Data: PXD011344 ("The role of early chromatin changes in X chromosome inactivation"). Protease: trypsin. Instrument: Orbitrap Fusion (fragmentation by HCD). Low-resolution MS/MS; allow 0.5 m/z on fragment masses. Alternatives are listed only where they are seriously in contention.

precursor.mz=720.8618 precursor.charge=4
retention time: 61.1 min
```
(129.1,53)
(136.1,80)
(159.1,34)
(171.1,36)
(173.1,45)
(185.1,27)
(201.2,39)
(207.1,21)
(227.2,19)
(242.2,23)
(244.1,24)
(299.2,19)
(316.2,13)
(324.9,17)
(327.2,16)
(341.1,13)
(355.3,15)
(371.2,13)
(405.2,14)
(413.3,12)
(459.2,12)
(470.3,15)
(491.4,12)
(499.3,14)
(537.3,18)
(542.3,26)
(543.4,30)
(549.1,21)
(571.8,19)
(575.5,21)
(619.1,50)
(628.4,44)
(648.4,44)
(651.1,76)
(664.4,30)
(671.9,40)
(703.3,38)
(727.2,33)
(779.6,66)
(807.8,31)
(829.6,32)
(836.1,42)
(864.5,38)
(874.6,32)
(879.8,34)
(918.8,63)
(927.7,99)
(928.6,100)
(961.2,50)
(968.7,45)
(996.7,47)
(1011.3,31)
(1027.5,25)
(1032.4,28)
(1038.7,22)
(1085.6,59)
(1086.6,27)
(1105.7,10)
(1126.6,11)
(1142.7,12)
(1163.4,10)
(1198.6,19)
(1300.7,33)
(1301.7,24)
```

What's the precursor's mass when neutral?
With 1.00728 as the proton mass, (m/z − 1.00728) × 4 = 2879.418 Da.

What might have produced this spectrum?
VTPDQEEQVPSISGLPEEAGELSGGKAR - confident

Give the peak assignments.
a2 173.1, b2 201.2, b4 413.3, y5-H2O 470.3, y6 575.5, y19^3+ 619.1, y13^2+ 651.1, y16^2+ 779.6, y17^2+ 836.1, y9 874.6, y18^2+ 879.8, b18^2+ 968.7, y13 1300.7, y13 M+1 1301.7

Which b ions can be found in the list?
b2, b4 and b18.